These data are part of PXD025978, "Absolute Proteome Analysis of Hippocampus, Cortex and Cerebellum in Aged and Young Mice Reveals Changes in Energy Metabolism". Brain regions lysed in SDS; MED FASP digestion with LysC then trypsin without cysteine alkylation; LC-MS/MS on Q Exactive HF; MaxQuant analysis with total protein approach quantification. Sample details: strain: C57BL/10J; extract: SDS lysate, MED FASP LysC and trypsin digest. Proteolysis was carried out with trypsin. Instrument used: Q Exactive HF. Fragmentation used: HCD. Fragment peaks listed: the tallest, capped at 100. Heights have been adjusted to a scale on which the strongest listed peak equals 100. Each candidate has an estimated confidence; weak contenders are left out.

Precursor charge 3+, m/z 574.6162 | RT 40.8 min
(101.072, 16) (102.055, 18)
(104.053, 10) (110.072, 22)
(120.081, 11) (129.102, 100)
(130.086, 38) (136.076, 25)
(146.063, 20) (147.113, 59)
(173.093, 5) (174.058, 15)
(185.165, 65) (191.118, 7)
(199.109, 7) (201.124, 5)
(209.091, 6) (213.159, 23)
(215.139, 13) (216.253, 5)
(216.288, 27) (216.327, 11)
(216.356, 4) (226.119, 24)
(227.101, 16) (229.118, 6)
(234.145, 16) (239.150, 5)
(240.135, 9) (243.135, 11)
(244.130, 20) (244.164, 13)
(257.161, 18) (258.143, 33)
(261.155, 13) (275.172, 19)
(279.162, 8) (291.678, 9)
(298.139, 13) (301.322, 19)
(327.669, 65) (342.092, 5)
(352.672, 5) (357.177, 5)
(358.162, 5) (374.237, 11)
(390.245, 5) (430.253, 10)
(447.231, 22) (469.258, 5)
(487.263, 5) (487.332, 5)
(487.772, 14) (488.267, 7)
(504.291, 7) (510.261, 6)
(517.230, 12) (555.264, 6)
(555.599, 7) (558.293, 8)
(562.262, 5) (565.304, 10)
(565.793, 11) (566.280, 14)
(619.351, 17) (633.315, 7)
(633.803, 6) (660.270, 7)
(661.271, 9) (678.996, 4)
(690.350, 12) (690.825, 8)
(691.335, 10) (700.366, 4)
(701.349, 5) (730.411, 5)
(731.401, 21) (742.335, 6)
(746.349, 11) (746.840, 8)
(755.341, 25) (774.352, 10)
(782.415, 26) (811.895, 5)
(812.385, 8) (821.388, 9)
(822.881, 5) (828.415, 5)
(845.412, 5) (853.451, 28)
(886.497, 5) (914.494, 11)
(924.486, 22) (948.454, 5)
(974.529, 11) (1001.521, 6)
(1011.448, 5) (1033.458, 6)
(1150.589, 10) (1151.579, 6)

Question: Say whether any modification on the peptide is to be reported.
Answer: No, there is none to report.

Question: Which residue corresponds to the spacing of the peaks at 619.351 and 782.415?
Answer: They sit 163.064 apart, and that matches tyrosine (Y) (residue mass 163.063).

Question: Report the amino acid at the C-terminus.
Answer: That is lysine (K).

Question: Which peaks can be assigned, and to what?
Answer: y_1-H2O 129.102, a_2 185.165, y_1 147.113, y_1-NH3 130.086, y_8 853.451, y_7 782.415, imm. Y 136.076, y_14^2 755.341, b_2 213.159, y_9 924.486, y_3-NH3 244.130, imm. E 102.055, y_6 619.351, int(PEA) 298.139, y_3 261.155, y_14-H2O^2 746.349, y_11 1150.589, y_14-NH3^2 746.840, y_13^2 690.825, y_12^2 633.315, y_15^2 811.895, int(LED) 358.162

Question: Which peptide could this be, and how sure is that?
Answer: VLEDDPEAAYTTRGGK
Match confidence: firm, 99%

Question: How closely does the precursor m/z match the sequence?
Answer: The theoretical m/z is 574.6162, which gives an error of 0.0 ppm.

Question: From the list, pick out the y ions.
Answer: y1, y3, y6, y7, y8, y9, y11, y12, y13, y14 and y15.

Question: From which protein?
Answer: Ephrin type-A receptor 3 (Epha3, P29319), residues 770 to 785; number of other genes with the same peptide: 2.